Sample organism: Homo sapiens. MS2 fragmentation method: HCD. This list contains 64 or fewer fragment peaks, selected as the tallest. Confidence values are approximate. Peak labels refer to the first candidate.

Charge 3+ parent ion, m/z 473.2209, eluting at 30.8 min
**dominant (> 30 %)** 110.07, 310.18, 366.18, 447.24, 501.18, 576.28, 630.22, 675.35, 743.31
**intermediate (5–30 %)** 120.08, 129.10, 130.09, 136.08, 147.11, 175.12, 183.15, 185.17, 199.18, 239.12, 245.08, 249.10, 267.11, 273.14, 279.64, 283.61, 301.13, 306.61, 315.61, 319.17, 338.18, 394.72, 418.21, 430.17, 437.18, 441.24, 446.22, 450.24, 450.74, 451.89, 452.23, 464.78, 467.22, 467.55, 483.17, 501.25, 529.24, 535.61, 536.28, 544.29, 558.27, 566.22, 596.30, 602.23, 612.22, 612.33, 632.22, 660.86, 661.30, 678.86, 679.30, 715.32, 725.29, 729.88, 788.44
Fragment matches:
immonium H 110.07
y1-H2O+ 129.10
y1-NH3+ 130.09
immonium Y 136.08
y1+ 147.11
b2+ 239.12
int DE 245.08
int EH-H2O 249.10
int EH 267.11
int HY-CO 273.14
y4-H2O++ 279.64
int HY 301.13
b5-H2O++ 306.61
y2+ 310.18
b5++ 315.61
y5++ 338.18
int VEH 366.18
y6++ 394.72
int EHY 430.17
b4-CH4SO+ 437.18
y3+ 447.24
y7-H2O++ 450.24
y7-H2O++ isotope 450.74
p-CH4SO+++ 451.89
p-CH4SO+++ isotope 452.23
p-H2O+++ 467.22
p-H2O+++ isotope 467.55
b4-H2O+ 483.17
b4+ 501.18
int VEHY 529.24
y4-H2O+ 558.27
b5-CH4SO+ 566.22
y4+ 576.28
a5+ 602.23
b5+ 630.22
y5+ 675.35
b6-CH4SO+ 679.30
a6+ 715.32
b6-H2O+ 725.29
b6+ 743.31
y6+ 788.44
Rank 1: HTM(ox)DELVEHYK (prob. 0.99)
PTMs: oxidation on M3; Calculated mass: 1416.6344 Da; Mass error: +4.6 ppm; Source protein: Cytoplasmic protein NCK2 (NCK2, O43639); Species: Homo sapiens; Neutral mass: 1416.641 Da